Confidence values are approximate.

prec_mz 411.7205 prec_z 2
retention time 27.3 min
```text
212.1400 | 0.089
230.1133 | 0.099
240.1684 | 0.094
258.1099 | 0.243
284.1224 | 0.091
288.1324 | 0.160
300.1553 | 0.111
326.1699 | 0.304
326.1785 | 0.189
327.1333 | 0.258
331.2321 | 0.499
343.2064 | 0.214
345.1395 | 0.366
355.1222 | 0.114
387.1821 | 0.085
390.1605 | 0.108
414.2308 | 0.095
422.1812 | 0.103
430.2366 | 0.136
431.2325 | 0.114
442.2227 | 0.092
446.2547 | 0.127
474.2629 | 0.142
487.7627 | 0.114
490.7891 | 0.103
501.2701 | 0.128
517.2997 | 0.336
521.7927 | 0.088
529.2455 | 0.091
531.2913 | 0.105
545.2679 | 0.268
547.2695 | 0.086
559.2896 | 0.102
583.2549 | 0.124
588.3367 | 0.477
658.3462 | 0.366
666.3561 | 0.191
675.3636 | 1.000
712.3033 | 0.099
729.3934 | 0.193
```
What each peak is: 331.2321 is y3, 446.2547 is y4, 517.2997 is y5, 588.3367 is y6, 675.3636 is y7, 658.3462 is y7-NH3, 288.1324 is b3-H2O, 230.1133 is int. SAA, 300.1553 is int. ADL, 345.1395 is int. SAAD
Assignment: FSAADLAK - very strong
Modified residues: none; Calculated monoisotopic mass: 821.4283 Da; Intensity explained: 46%; Backbone bonds with an ion: 5 of 7; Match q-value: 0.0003; Protein match: Alanine--tRNA ligase (alaS, Q9A5C1); Residues: 832-839; Taxon: Caulobacter vibrioides; Neutral mass: 821.426 Da; Order taken from the database: L6-K8

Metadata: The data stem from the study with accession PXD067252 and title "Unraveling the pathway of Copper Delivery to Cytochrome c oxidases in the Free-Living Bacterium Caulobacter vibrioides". The specimen is from Caulobacter vibrioides NA1000. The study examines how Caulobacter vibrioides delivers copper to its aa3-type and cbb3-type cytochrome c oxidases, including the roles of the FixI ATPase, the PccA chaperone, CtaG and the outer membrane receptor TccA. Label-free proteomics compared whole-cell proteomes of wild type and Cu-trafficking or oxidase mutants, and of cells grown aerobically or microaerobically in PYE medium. Conditions of this sample: strain: NA1000; material: whole cells. Enzyme: trypsin. Spectra from timsTOF Pro.